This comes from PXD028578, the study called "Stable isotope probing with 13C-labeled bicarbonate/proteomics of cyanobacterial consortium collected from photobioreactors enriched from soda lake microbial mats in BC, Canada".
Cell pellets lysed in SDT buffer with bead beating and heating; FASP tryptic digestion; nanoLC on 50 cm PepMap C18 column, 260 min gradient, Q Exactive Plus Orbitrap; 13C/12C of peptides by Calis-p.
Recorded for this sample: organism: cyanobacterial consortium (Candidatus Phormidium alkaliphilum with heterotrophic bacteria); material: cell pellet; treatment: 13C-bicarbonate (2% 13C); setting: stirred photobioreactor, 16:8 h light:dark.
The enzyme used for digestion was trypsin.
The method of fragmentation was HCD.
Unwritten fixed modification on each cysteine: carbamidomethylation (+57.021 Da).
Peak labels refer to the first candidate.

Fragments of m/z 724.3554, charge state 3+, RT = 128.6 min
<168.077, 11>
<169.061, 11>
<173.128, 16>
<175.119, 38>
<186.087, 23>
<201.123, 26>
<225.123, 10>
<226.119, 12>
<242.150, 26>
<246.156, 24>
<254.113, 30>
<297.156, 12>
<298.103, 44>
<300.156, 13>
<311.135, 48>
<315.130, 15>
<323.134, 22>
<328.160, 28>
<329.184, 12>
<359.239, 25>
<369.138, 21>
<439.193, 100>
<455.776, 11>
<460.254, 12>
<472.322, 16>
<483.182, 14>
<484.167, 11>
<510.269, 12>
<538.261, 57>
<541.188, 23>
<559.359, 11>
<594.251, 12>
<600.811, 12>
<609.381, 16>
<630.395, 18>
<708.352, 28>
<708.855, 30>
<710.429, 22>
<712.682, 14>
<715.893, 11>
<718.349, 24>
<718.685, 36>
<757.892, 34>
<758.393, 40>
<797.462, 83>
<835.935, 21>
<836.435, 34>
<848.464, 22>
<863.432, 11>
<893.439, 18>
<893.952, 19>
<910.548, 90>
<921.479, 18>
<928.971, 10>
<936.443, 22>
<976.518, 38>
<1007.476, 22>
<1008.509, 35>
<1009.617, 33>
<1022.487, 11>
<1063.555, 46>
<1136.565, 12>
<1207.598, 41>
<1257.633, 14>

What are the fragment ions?
1063.555 y11; 298.103 b3-NH3; 758.393 y16²⁺ 13C; 175.119 y1; 976.518 y10; 718.685 precursor-NH3³⁺; 836.435 y18²⁺ 13C; 757.892 y16²⁺; 708.855 y15²⁺ 13C; 708.352 y15²⁺; 718.349 precursor-H2O³⁺; 541.188 b6-NH3; 186.087 b2; 848.464 y8; 369.138 b4-NH3; 835.935 y18²⁺; 893.439 y19²⁺; 630.395 y6; 472.322 y4; 315.130 b3; 483.182 b5-H2O; 1257.633 y13; 600.811 y12²⁺; 460.254 y9²⁺; 484.167 b5-NH3; 169.061 b2-NH3; 168.077 b2-H2O; 559.359 y5; 928.971 y20²⁺

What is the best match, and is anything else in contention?
* QGEADGVVSAGHSGASMASALLR [0.99]

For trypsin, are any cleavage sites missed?
None.